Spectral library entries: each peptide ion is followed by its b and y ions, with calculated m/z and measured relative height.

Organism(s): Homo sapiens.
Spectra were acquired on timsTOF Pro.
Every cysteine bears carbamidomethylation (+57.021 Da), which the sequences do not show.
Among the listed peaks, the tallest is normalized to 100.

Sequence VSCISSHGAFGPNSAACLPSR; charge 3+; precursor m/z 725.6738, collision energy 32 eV
[359.204,63] y(3)
[450.206,88] b(9)^2+
[472.288,47] y(4)
[536.764,8] y(10)^2+
[565.275,76] y(11)^2+
[632.318,54] y(5)
[701.314,38] b(14)^2+
[703.356,44] y(6)
[771.345,26] b(7)
[774.393,6] y(7)
[814.884,48] y(16)^2+
[858.400,47] y(17)^2+
[861.425,51] y(8)
[899.404,35] b(9)
[975.468,42] y(9)
[994.957,6] y(19)^2+
[1046.472,100] b(10)
[1072.520,77] y(10)
[1103.494,44] b(11)
[1129.542,69] y(11)
[1401.622,28] b(14)
[1472.659,36] b(15)

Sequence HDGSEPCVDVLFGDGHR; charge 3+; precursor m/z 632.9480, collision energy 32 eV
[271.128,56] y(5)^2+
[312.125,50] b(6)^2+
[369.199,58] y(3)
[392.140,70] b(7)^2+
[484.226,50] y(4)
[499.188,40] b(9)^2+
[526.189,40] b(5)
[541.248,51] y(5)
[623.242,33] b(6)
[686.327,51] y(12)^2+
[688.316,100] y(6)
[783.273,68] b(7)
[801.400,67] y(7)
[880.389,39] y(16)^2+
[882.341,32] b(8)
[900.469,44] y(8)
[997.368,45] b(9)
[1015.496,12] y(9)
[1096.436,56] b(10)
[1114.564,40] y(10)

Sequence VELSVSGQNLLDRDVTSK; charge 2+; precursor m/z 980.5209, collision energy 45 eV
[342.202,100] b(3)
[429.234,71] b(4)
[615.335,65] b(6)
[705.389,60] y(6)
[820.416,59] y(7)
[933.500,93] y(8)
[1046.584,17] y(9)
[1160.627,22] y(10)
[1432.739,6] y(13)
[1526.781,26] b(14)
[1531.807,41] y(14)

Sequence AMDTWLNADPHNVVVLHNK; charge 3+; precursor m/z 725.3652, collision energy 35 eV
[318.112,43] b(3)
[398.215,45] y(3)
[419.159,65] b(4)
[511.299,34] y(4)
[530.307,68] y(9)^2+
[578.833,76] y(10)^2+
[610.367,31] y(5)
[636.346,52] y(11)^2+
[671.865,38] y(12)^2+
[709.436,32] y(6)
[718.323,39] b(6)
[728.886,33] y(13)^2+
[785.428,100] y(14)^2+
[808.504,24] y(7)
[878.468,37] y(15)^2+
[922.547,9] y(8)
[986.505,48] y(17)^2+
[1059.606,34] y(9)
[1156.659,52] y(10)
[1342.723,18] y(12)
[1456.766,46] y(13)

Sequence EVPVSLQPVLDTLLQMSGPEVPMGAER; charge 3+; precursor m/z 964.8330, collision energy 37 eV
[229.118,61] b(2)
[304.162,90] y(2)
[630.789,100] y(12)^2+
[660.313,69] y(6)
[694.818,75] y(13)^2+
[753.414,57] b(7)
[888.424,48] y(8)
[985.477,37] y(9)
[1042.499,52] y(10)
[1260.571,56] y(12)
[1278.694,69] b(12)
[1391.778,23] b(13)